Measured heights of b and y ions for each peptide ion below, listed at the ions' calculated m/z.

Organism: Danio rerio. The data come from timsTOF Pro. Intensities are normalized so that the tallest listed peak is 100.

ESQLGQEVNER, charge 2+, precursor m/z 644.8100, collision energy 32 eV
304.162	30	y2
345.140	49	b3
418.204	89	y3
458.225	77	b4
515.246	43	b5
517.273	29	y4
646.315	17	y5
772.347	46	b7
774.374	76	y6
831.396	20	y7
944.480	74	y8
985.458	100	b9
1072.538	19	y9
1159.570	13	y10

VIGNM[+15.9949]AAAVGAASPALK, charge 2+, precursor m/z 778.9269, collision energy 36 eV
213.160	25	b2
260.197	9	y2
270.181	7	b3
384.224	21	b4
428.287	32	y4
515.319	7	y5
531.260	37	b5
586.356	32	y6
602.297	40	b6
657.393	53	y7
673.334	15	b7
714.414	100	y8
744.371	14	b8
813.483	21	y9
843.439	32	b9
884.520	7	y10
900.461	17	b10
955.557	24	y11
971.498	32	b11
1026.594	24	y12
1042.535	30	b12
1344.694	7	y15

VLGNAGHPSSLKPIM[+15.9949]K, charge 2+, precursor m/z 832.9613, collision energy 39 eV
294.148	27	y2
384.224	19	b4
407.232	28	y3
455.261	47	b5
504.285	74	y4
512.283	26	b6
632.380	16	y5
649.342	100	b7
832.496	28	y7
833.426	30	b9
1016.581	32	y9
1033.542	27	b11
1161.637	35	b12
1371.774	6	b14
1452.763	33	y14

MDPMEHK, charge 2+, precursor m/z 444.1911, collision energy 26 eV
247.075	7	b2
284.172	12	y2
344.127	4	b3
413.214	19	y3
544.255	32	y4
604.211	1	b5
641.308	100	y5
741.269	2	b6
756.334	15	y6

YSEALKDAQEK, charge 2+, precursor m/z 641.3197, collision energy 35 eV
380.145	62	b3
451.182	21	b4
475.251	88	y4
590.278	41	y5
718.373	100	y6
807.388	16	b7
831.457	91	y7
902.494	21	y8
1031.537	59	y9
1118.569	33	y10